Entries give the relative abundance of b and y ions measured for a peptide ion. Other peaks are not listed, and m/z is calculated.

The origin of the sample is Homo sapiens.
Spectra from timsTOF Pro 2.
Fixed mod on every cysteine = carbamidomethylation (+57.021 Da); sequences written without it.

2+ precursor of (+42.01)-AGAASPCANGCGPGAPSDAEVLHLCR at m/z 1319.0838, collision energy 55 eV
335.150 45 y2
400.183 53 b5
585.293 100 y4
698.377 15 y5
1296.636 29 y11

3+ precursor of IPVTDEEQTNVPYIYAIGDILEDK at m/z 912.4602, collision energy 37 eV
391.182 21 y3
411.260 25 b4
451.745 32 y8²⁺
487.264 17 y9²⁺
504.266 50 y4
526.287 16 b5
568.795 50 y10²⁺
617.350 31 y5
655.330 17 b6
732.377 38 y6
755.395 100 y13²⁺
784.372 34 b7
789.399 46 y7
804.930 31 y14²⁺
902.483 51 y8
912.431 25 b8
912.475 41 y16²⁺
973.520 34 y9
1013.479 15 b9
1127.521 26 b10
1136.583 34 y10
1226.590 38 b11
1249.667 18 y11
1412.731 17 y12
1486.706 13 b13
1509.784 14 y13

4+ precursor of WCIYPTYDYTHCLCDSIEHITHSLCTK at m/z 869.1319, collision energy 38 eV
248.160 26 y2
347.117 100 b2
408.191 26 y3
423.711 31 y7²⁺
460.201 31 b3
521.275 27 y4
548.782 23 y9²⁺
608.307 33 y5
623.265 25 b4
713.361 15 y12²⁺
745.366 13 y6
770.875 48 y13²⁺
846.414 22 y7
887.374 19 b13²⁺
959.498 2 y8
1055.977 16 y17²⁺
1096.557 5 y9
1106.501 35 y18²⁺
1225.599 11 y10
1377.601 27 y22²⁺
1425.715 9 y12
1426.128 21 y23²⁺
1507.660 17 y24²⁺
1540.742 30 y13
1700.773 16 y14

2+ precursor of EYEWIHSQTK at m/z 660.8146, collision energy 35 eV
422.156 20 b3
463.251 31 y4
600.310 100 y5
608.235 28 b4
713.394 55 y6
899.473 30 y7
1028.516 29 y8
1073.469 17 b8

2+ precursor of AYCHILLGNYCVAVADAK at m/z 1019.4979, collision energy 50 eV
218.150 66 y2
333.177 21 y3
395.138 87 b3
404.214 63 y4
503.282 92 y5
532.197 100 b4
574.320 49 y6
645.281 61 b5
673.388 78 y7
758.365 61 b6
833.419 48 y8
871.449 46 b7
928.471 79 b8
1042.514 22 b9
1167.546 40 y11
1205.577 55 b10
1280.630 34 y12
1393.714 46 y13
1506.798 54 y14
1535.713 38 b13
1643.857 24 y15

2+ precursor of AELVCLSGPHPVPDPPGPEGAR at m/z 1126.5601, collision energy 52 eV
529.273 65 y5
780.400 100 y8
992.480 44 y10
1064.519 63 b10
1188.601 45 y12
1472.720 20 b14

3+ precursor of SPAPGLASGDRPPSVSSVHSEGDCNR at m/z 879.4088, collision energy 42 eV
410.203 82 b5
449.193 60 y3
487.691 99 y8²⁺
523.287 62 b6
553.783 100 b12²⁺
594.325 49 b7
624.257 68 y11²⁺
837.316 42 y7
892.411 50 y16²⁺
974.374 49 y8
1021.951 82 y19²⁺
1057.469 85 y20²⁺
1114.011 81 y21²⁺
1142.522 67 y22²⁺
1191.049 71 y23²⁺
1226.567 75 y24²⁺
1389.712 54 b15